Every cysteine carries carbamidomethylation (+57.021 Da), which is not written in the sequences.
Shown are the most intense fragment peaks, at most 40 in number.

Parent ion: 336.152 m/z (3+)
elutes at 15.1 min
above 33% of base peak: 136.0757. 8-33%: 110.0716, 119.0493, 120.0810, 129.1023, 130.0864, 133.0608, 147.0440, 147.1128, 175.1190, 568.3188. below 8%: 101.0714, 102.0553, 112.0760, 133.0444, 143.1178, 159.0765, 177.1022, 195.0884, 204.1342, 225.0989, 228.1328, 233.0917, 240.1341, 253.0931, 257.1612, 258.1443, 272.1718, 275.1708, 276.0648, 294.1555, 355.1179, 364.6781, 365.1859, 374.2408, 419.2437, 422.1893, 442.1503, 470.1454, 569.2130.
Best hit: YDCGHVQK [0.99]
PTMs: only the fixed ones | Chemical formula: C42H63N13O14S | Calculated mass: 1005.4338 Da | Matched intensity: 66% | Protein match: Small ribosomal subunit protein uS12m (MRPS12, O15235) | Position in protein: 130-137 | Observed mass: 1005.434 Da
Identified fragments:
mz,ion
147.1128,y1
275.1708,y2
374.2408,y3
568.3188,y5
364.6781,y6++
422.1893,y7++
129.1023,y1-H2O
130.0864,y1-NH3
257.1612,y2-H2O
258.1443,y2-NH3
195.0884,internal-GH
228.1328,internal-VQ
276.0648,internal-DC
294.1555,internal-GHV
355.1179,internal-CGH
470.1454,internal-DCGH
101.0714,immonium Q
110.0716,immonium H
133.0444,immonium C(cam)
136.0757,immonium Y

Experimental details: Sampled organism(s): Homo sapiens. Proteins were proteolysed with trypsin. For these spectra the fragmentation method was HCD.